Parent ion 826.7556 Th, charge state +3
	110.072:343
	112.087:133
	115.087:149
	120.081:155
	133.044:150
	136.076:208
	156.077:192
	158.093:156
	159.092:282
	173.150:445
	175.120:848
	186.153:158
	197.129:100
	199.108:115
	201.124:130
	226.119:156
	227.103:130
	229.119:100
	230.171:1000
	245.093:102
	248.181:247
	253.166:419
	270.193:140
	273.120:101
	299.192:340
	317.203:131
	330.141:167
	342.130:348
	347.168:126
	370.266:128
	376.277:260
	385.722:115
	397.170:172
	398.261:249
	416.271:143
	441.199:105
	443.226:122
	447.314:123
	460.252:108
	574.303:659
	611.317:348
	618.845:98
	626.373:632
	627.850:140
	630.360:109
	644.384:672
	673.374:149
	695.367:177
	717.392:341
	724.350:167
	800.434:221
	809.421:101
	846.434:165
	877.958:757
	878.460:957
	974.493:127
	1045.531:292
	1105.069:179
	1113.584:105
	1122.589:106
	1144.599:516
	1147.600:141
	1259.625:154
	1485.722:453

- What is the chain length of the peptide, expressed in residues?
  It has 20 residues.

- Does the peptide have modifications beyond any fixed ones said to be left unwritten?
  Yes. Modification entry: a TMT 6/10/11-plex tag on the N-terminus and phosphorylation on S1.

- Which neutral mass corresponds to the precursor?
  Subtract 1.00728 from the m/z and multiply the result by 3: 2477.245 Da.

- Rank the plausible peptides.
  1. [TMT6plex]-S[Phospho]VIDLRPEDVAQESGILGDR | 99%

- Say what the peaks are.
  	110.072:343 none
	112.087:133 Imm-R-NH3
	115.087:149 none
	120.081:155 none
	133.044:150 none
	136.076:208 none
	156.077:192 none
	158.093:156 y1-NH3
	159.092:282 none
	173.150:445 none
	175.120:848 y1
	186.153:158 none
	197.129:100 none
	199.108:115 none
	201.124:130 none
	226.119:156 none
	227.103:130 none
	229.119:100 none
	230.171:1000 whole tag
	245.093:102 none
	248.181:247 none
	253.166:419 none
	270.193:140 none
	273.120:101 y2-NH3
	299.192:340 none
	317.203:131 none
	330.141:167 y3-NH3
	342.130:348 internal-PED
	347.168:126 y3
	370.266:128 none
	376.277:260 none
	385.722:115 none
	397.170:172 b1
	398.261:249 b2-H3PO4
	416.271:143 none
	441.199:105 internal-PEDV
	443.226:122 y4-NH3
	447.314:123 none
	460.252:108 y4
	574.303:659 none
	611.317:348 none
	618.845:98 b9-H3PO4 2+
	626.373:632 b4-H3PO4
	627.850:140 none
	630.360:109 y6
	644.384:672 none
	673.374:149 none
	695.367:177 none
	717.392:341 y7
	724.350:167 b4
	800.434:221 none
	809.421:101 none
	846.434:165 y8
	877.958:757 y16 2+
	878.460:957 y16 2+ M+1
	974.493:127 y9
	1045.531:292 y10
	1105.069:179 none
	1113.584:105 none
	1122.589:106 none
	1144.599:516 y11
	1147.600:141 none
	1259.625:154 y12
	1485.722:453 y14

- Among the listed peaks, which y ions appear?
  y1, y3, y4, y6, y7, y8, y9, y10, y11, y12, y14 and y16.

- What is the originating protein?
  Synaptotagmin-like protein 4 (Sytl4, Q9R0Q1), residues 275 to 294.